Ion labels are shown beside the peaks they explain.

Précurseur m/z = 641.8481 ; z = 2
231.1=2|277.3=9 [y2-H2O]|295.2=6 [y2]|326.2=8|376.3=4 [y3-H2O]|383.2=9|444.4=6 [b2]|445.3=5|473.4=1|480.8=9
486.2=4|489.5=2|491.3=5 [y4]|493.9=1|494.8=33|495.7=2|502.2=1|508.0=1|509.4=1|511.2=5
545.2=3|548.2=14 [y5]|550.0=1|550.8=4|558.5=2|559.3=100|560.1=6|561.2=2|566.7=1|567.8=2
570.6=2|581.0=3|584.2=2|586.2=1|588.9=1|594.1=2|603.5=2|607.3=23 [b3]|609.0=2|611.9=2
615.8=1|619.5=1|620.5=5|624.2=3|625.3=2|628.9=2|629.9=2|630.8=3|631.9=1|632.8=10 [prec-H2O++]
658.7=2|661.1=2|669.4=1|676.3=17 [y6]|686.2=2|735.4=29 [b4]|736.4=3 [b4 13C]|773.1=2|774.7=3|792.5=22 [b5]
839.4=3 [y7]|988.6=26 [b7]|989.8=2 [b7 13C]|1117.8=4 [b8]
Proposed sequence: (tmt)-TLYQGPVEF
Confidence: 99%
Modifications: a TMT 6/10/11-plex tag on the N-terminus | Monoisotopic mass: 1281.6808 Da | Observed mass: 1281.682 Da | Peptide ends: one end was not made by the enzyme

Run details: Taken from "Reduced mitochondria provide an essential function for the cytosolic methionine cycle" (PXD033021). The sample was prepared from Paratrimastix pyriformis. Sample conditions: material: cells; tmt channels: differential centrifugation subcellular fractions (LOPIT). The digesting enzyme was trypsin. The instrument in this experiment was Orbitrap Fusion; ions were fragmented by CID. Fragment tolerance: 0.5 m/z.